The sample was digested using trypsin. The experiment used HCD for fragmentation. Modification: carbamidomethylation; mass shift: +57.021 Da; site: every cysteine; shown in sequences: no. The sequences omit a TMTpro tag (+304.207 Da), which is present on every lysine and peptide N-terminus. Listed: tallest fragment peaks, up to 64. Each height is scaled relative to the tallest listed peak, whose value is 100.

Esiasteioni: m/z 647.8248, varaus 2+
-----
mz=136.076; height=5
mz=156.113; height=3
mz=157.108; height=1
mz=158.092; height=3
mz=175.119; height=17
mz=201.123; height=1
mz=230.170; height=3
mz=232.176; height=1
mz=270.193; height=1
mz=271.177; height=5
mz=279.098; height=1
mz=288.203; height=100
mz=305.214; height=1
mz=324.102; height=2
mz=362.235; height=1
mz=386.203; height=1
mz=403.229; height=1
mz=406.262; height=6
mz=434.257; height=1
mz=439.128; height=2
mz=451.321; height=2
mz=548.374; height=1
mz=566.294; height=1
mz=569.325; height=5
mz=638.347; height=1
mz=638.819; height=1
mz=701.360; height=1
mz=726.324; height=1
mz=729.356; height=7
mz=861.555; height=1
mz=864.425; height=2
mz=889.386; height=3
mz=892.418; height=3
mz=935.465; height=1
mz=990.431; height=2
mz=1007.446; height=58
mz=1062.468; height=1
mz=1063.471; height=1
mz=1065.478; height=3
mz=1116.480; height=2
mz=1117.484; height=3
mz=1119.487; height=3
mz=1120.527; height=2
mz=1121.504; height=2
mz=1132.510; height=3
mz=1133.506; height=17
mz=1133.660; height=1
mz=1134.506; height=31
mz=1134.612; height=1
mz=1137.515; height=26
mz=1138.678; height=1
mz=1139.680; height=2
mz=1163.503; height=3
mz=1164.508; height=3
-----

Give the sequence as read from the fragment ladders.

Converting the precursor at m/z 647.8248 (2+) to neutral mass gives 1293.635 Da.

y-ion series, C-terminus onward, starting at 19.018 (water plus a proton):
y1 175.119: +156.101 = R
y2 288.203: +113.084 = L/I
y3 403.229: +115.026 = D
y4 566.294: +163.065 = Y
y5 726.324: +160.030 = C(+57.02)
y6 889.386: +163.062 = Y
Mass difference, last y ion to MH+: 405.26 = T with the terminal +304.21

Series: b; read from: N-terminus; start: a proton (1.007):
b1 406.262: +405.255 = T with the terminal +304.21
b2 569.325: +163.063 = Y
b3 729.356: +160.031 = C(+57.02)
b4 892.418: +163.062 = Y
b5 1007.446: +115.028 = D
b6 1120.527: +113.081 = L/I
Taking water and the last b ion from MH+ leaves 156.10 = R

The peptide that matches is TYCYDLR, with a calculated mass of 1293.635 Da. Caveat: nothing in these steps tells L from I.

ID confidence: 99%
Interpreted peaks: {"136.076": "immonium Y", "157.108": "y_1-H2O+", "158.092": "y_1-NH3+", "175.119": "y_1+", "270.193": "y_2-H2O+", "271.177": "y_2-NH3+", "279.098": "int. YD", "288.203": "y_2+", "305.214": "whole tag", "324.102": "int. YC", "386.203": "y_3-NH3+", "403.229": "y_3+", "406.262": "b_1+", "439.128": "int. CYD", "566.294": "y_4+", "569.325": "b_2+", "638.819": "prec-H2O++", "701.360": "a_3+", "726.324": "y_5+", "729.356": "b_3+", "864.425": "a_4+", "889.386": "y_6+", "892.418": "b_4+", "1007.446": "b_5+", "1120.527": "b_6+"}